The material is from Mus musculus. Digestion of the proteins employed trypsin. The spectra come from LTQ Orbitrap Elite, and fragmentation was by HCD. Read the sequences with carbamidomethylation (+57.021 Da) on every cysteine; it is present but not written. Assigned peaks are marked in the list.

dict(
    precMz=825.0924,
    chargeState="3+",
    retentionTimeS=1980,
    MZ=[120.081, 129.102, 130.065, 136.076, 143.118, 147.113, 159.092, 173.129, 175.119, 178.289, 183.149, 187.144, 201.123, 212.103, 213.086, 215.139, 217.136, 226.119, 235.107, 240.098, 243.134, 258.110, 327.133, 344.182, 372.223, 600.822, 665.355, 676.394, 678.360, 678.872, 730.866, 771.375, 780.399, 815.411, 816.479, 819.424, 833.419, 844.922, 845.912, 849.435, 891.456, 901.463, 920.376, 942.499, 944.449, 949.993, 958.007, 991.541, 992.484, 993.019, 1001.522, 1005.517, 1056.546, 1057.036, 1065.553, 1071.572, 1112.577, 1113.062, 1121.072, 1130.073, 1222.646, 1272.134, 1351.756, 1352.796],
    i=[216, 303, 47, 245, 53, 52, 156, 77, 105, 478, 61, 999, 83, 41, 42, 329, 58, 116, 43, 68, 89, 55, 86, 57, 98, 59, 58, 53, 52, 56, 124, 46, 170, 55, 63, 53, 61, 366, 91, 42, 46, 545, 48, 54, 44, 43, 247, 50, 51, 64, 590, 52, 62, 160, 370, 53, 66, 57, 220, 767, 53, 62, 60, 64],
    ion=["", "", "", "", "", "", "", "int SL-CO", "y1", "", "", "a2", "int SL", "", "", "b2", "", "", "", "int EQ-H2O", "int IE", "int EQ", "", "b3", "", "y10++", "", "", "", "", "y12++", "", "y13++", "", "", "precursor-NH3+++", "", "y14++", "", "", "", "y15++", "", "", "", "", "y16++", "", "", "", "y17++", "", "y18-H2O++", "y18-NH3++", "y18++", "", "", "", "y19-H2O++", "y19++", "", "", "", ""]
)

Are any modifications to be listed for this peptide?
None to report.

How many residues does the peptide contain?
The peptide has 21 residues.

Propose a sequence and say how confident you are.
TIEQSLLEVMEEEELANLRAR (99%)

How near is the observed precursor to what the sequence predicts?
Referenced to the computed m/z of 825.0916, the error is +1.0 ppm.